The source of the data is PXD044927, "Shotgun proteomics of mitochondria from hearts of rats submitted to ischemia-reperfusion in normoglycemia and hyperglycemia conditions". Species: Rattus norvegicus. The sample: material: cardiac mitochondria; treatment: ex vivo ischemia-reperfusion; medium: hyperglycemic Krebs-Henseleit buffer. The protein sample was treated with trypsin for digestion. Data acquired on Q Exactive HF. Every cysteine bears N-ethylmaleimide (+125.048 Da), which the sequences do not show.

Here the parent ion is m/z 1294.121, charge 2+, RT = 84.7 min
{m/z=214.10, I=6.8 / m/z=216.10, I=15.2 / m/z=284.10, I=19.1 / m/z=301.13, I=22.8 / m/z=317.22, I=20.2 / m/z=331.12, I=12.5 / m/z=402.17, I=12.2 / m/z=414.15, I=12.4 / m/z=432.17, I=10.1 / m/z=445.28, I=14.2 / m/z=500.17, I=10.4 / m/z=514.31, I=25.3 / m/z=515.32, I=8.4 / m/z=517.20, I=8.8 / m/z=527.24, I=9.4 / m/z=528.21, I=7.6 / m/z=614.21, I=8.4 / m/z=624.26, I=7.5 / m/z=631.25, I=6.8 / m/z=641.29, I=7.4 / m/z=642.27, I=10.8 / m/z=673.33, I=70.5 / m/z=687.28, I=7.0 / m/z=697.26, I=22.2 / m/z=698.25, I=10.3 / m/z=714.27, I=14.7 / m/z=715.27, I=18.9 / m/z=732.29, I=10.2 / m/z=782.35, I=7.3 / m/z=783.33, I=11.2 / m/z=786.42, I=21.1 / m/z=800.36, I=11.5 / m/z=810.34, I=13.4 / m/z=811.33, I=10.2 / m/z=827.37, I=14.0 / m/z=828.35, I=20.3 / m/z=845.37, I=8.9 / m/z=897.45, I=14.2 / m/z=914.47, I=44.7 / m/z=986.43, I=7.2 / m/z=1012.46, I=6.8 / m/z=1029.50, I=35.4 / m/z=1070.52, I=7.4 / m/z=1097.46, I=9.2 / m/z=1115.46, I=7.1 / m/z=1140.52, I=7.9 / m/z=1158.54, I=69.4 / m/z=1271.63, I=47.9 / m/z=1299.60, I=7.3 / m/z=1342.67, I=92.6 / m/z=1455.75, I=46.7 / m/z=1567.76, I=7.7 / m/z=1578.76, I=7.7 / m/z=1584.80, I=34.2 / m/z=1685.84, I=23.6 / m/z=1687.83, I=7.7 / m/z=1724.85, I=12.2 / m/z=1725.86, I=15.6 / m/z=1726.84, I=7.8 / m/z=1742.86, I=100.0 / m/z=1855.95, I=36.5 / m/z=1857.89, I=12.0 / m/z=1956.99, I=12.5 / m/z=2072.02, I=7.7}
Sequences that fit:
- WNTDNTLGTEIAIEDQICQGLK (confident)
Chemical formula: C111H175N29O40S
Bonds covered: 18 of 21
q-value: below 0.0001
Protein's organism: Rattus norvegicus
Neutral mass: 2586.227 Da
Ion assignments: [(317.22, "y(3)"), (445.28, "y(4)"), (673.33, "y(5)"), (786.42, "y(6)"), (914.47, "y(7)"), (1029.50, "y(8)"), (1158.54, "y(9)"), (1271.63, "y(10)"), (1342.67, "y(11)"), (1455.75, "y(12)"), (1584.80, "y(13)"), (1685.84, "y(14)"), (1742.86, "y(15)"), (1855.95, "y(16)"), (1956.99, "y(17)"), (301.13, "b(2)"), (402.17, "b(3)"), (517.20, "b(4)"), (631.25, "b(5)"), (732.29, "b(6)"), (845.37, "b(7)"), (897.45, "y(7)-NH3"), (1140.52, "y(9)-H2O"), (1567.76, "y(13)-NH3"), (1724.85, "y(15)-H2O"), (284.10, "b(2)-NH3"), (500.17, "b(4)-NH3"), (715.27, "b(6)-NH3"), (827.37, "b(7)-H2O"), (828.35, "b(7)-NH3"), (1115.46, "b(10)-NH3"), (216.10, "internal NT"), (331.12, "internal NTD"), (432.17, "internal TDNT"), (1725.86, "y(15)-H2O 13C")]